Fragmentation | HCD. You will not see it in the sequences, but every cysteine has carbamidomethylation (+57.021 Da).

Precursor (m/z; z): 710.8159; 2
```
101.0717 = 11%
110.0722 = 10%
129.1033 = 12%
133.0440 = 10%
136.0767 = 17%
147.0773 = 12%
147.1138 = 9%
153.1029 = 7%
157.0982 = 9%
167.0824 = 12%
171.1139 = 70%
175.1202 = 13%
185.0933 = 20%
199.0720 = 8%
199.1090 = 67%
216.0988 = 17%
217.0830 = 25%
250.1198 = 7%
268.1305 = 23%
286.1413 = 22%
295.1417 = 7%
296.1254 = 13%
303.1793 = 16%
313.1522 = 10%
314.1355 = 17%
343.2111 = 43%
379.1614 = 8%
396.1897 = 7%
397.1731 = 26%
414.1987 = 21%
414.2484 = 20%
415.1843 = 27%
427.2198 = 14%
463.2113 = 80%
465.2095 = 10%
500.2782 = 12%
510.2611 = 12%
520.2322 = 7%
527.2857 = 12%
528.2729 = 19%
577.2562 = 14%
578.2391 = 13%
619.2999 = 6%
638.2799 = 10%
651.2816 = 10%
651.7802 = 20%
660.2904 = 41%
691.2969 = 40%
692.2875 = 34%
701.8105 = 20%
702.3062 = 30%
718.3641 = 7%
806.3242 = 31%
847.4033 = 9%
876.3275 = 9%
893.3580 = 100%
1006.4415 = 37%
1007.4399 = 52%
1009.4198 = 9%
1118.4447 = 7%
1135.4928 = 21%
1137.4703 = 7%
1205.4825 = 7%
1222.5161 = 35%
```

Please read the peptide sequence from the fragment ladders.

Precursor m/z = 710.8159, charge = 2+, neutral mass = 1419.617 Da.

y series from the C-terminal end, starting value H2O + H+ (19.018):
y1 147.0773: +128.0595 = Q
y2 303.1793: +156.1020 = R
y3 463.2113: +160.0320 = C(+57.02)
y4 577.2562: +114.0449 = N
y5 691.2969: +114.0407 = N
y6 806.3242: +115.0273 = D
y7 893.3580: +87.0338 = S
y8 1006.4415: +113.0835 = L/I
y9 1135.4928: +129.0513 = perhaps E
y10 1222.5161: +87.0233 = S
End of the y ladder to MH+: 198.11 = a gap that could be P + T

Start at 1.007 (a proton) and follow the b series from the N-terminus:
b2 199.1090: +198.1017 = a gap that could be P + T
b3 286.1413: +87.0323 = S
b4 415.1843: +129.0430 = perhaps E
b5 528.2729: +113.0886 = L/I
b ion 1118.4447: +590.1718 = residues left unassigned
Step from the final b ion to the whole peptide (MH+ - H2O): 284.17 = a gap that could be Q + R

From these steps alone: (198.1017 Da)S(129.0430 Da)LSDNNCRQ. Mass does not tell L from I, so L stands for either.

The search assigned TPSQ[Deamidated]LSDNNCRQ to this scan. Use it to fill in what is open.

- TP: calculated 198.100, observed 198.1017
- Q[Deamidated]: calculated 129.043, observed 129.0430
Calculated mass 1419.605 Da; observed 1419.617 Da.

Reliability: very high
Fragment matches: 893.3580 is y7, 463.2113 is y3, 171.1139 is a2, 199.1090 is b2, 660.2904 is y11²⁺, 691.2969 is y5, 1006.4415 is y8, 1222.5161 is y10, 806.3242 is y6, 702.3062 is prec-NH3²⁺, 415.1843 is b4, 397.1731 is b4-H2O, 217.0830 is internal SQ[Deamidated], 268.1305 is b3-H2O, 286.1413 is b3, 1135.4928 is y9, 701.8105 is prec-H2O²⁺, 185.0933 is internal PS, 651.7802 is y11-NH3²⁺, 528.2729 is b5, 314.1355 is internal PSQ[Deamidated], 303.1793 is y2, 427.2198 is internal PSQ[Deamidated]L, 577.2562 is y4, 296.1254 is internal PSQ[Deamidated]-H2O, 147.0773 is y1, 500.2782 is a5, 510.2611 is b5-H2O, 167.0824 is internal PS-H2O, 101.0717 is imm. Q, 133.0440 is imm. C(cam), 651.2816 is y11-H2O²⁺, 157.0982 is internal PS-CO, 876.3275 is y7-NH3, 199.0720 is internal SQ[Deamidated]-H2O, 1118.4447 is b10, 1205.4825 is y10-NH3